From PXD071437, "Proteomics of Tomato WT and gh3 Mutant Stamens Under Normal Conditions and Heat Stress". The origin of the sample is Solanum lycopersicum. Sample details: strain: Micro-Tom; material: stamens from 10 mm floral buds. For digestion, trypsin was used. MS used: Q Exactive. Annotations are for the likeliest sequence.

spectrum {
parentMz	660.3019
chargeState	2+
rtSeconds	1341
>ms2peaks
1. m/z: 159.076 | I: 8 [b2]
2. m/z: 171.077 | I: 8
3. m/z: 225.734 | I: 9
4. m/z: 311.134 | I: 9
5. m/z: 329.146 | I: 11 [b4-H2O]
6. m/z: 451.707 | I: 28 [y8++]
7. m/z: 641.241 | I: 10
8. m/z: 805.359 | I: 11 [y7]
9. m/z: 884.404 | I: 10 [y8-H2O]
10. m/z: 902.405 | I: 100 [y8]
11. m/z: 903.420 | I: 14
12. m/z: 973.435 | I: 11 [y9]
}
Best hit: ASSTAPSEEDTPK, high
Mods: none | Precursor error: +0.3 ppm | Backbone bonds with an ion: 4 of 12 | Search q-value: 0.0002 | Protein match: 14-3-3 domain-containing protein (A0A3Q7JBH3) | Location: 262-274 | Species: Solanum lycopersicum | Precursor neutral mass: 1318.589 Da